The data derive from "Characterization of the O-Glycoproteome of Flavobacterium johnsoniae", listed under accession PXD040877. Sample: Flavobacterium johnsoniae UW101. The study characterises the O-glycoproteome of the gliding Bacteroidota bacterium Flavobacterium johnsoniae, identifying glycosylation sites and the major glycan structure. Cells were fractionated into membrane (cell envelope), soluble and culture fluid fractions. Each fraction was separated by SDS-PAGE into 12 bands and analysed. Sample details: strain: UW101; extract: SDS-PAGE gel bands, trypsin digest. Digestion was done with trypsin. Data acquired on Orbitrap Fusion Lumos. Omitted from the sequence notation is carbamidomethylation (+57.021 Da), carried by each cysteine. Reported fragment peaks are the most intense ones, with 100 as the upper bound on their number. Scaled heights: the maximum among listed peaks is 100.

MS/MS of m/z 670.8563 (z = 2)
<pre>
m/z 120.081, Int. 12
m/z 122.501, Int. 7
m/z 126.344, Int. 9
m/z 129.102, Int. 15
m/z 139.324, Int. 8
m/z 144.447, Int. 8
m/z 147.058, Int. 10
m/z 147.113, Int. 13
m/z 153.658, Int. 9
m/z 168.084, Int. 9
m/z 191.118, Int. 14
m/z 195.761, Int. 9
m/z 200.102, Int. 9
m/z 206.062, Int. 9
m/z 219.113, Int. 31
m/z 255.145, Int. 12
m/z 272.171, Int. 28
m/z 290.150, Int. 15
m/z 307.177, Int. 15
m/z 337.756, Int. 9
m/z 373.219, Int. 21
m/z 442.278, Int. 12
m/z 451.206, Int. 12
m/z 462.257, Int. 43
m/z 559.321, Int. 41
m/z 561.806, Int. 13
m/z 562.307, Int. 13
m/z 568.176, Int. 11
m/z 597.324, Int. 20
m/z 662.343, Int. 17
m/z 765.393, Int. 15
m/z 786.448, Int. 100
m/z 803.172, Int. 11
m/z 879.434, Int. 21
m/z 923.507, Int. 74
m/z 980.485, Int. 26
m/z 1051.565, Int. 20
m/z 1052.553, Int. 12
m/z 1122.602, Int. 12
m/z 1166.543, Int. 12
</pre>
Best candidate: FAAQHNISVTPR
Estimated confidence: 0.99
Mods: none; Chemical formula: C59H93N19O17; Precursor mass error: -1.2 ppm; From protein: D-lactate dehydrogenase (Cytochrome) (Fjoh_2129, A5FI06); Residues: 57-68; Neutral mass: 1339.698 Da
Fragment ions:
ion	m/z
F immonium	120.08
a2	191.12
int(AQ)	200.10
b2	219.11
y2-NH3	255.15
y2	272.17
b3	290.15
y3	373.22
int(AQHN)	451.21
y8++	462.26
y5	559.32
y10++	561.81
y10++ M+1	562.31
y11++	597.32
precursor-NH3++	662.34
y7	786.45
y8	923.51
y9	1051.57
y10	1122.60